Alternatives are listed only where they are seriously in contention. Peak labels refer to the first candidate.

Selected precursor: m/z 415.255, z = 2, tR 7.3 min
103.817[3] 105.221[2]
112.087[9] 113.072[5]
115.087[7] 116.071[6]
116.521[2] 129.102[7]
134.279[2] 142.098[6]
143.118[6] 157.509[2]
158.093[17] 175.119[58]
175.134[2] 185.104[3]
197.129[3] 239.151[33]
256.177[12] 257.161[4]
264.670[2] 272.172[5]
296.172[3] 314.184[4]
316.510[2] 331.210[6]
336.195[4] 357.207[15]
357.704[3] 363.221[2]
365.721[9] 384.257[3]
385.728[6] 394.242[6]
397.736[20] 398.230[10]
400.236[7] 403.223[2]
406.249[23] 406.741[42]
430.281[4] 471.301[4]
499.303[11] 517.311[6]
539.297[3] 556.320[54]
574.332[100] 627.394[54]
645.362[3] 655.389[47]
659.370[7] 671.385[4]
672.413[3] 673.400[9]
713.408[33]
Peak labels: 175.119 (y1+), 331.210 (y3+), 430.281 (y4+), 517.311 (y5+), 574.332 (y6+), 365.721 (y7++), 256.177 (b2+), 400.236 (b4+), 499.303 (b5+), 556.320 (b6+), 655.389 (b7+), 158.093 (y1-NH3+), 257.161 (y2-NH3+), 314.184 (y3-NH3+), 713.408 (y7-NH3+), 357.207 (y7-NH3++), 239.151 (b2-NH3+), 296.172 (b3-NH3+), 539.297 (b6-NH3+), 627.394 (a7+), 406.249 (precursor-H2O++), 406.741 (precursor-NH3++), 112.087 (imm R-NH3)
Proposed peptides:
1. VRGSVGVR (very strong)
Mods: none
Monoisotopic mass: 828.4930 Da
Backbone bonds with an ion: 7 of 7
From protein: Large ribosomal subunit protein uL30 (rpl30, Q6LXD2)
Position in protein: 8-15
Taxon: Methanococcus maripaludis
Precursor neutral mass: 828.495 Da
Order not shown by the fragments: none

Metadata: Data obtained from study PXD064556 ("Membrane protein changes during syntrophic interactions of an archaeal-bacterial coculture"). Organisms in this study: Nitratidesulfovibrio vulgaris str. Hildenborough and Methanococcus maripaludis S2. Conditions of this sample: treatment: monoculture; material: whole cells; medium: CCMA medium, anaerobic, 37 °C; time: stationary phase. The proteins had been digested by trypsin. Spectra from Orbitrap Exploris 480, fragmentation method HCD.